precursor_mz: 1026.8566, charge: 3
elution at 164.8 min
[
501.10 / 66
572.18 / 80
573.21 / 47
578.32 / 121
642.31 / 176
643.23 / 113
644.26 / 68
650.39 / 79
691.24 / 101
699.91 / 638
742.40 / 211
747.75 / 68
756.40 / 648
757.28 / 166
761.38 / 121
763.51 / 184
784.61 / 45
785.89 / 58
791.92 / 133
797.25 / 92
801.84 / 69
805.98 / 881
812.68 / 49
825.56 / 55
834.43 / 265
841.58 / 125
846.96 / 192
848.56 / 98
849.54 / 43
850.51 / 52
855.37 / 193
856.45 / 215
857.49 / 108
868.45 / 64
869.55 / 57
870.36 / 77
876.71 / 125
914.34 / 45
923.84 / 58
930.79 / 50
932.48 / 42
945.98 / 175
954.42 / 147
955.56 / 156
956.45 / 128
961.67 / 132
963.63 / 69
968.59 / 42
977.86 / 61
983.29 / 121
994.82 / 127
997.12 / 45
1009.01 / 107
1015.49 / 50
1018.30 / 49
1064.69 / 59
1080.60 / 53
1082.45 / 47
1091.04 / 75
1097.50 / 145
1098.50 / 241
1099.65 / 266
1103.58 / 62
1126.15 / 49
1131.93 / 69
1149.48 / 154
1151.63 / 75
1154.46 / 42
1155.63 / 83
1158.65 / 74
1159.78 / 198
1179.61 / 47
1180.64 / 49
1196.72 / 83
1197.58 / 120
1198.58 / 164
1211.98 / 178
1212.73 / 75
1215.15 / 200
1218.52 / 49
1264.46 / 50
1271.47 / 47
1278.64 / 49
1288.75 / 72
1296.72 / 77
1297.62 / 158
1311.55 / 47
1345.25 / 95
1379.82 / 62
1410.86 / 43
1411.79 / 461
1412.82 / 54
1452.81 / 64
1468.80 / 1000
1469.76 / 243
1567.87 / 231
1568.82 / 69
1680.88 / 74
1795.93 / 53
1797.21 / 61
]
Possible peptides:
  (+229.16)-QC(+57.02)QDSLGHQDLVGPYSTTVLFISQR, almost certain
Modified residues: a TMT 6/10/11-plex tag on the N-terminus and carbamidomethylation on C2
Molecular formula: C131[13C]4H213N36[15N]O43S
Precursor mass error: +1.2 ppm
Intensity explained: 54%
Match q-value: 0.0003
Taxon: Homo sapiens
Labelled peaks:
  650.39 y5
  763.51 y6
  963.63 y8
  1064.69 y9
  1151.63 y10
  1411.79 y12
  1468.80 y13
  1567.87 y14
  784.61 y14(2+)
  1680.88 y15
  1795.93 y16
  1159.78 y21(2+)
  761.38 b4
  961.67 b6
  1155.63 b8
  578.32 b8(2+)
  642.31 b9(2+)
  699.91 b10(2+)
  756.40 b11(2+)
  805.98 b12(2+)
  834.43 b13(2+)
  1158.65 b19(2+)
  1215.15 b20(2+)
  1288.75 b21(2+)
  1345.25 b22(2+)
  1452.81 b24(2+)
  1296.72 y11-H2O
  1297.62 y11-NH3
  955.56 b15-H2O(2+)
  1149.48 b19-H2O(2+)
  848.56 b5 or y23-H2O(3+)
  1412.82 y12+i
  1469.76 y13+i
  1568.82 y14+i

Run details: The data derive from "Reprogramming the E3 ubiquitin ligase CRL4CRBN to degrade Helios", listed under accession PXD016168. Taxonomy: Homo sapiens. Recorded for this sample: run type: fraction series; strain: Jurkat; material: cells; health: T-cell acute lymphoblastic leukemia cell line; time: 4 hours; tmt channels: vehicle (DMSO) x3, ALV1 1 µM, ALV2 1 µM; fraction: 7. Cleavage enzyme: trypsin. The instrument was Orbitrap Fusion Lumos, and the fragmentation method was CID. Fragment tolerance: 0.5 m/z.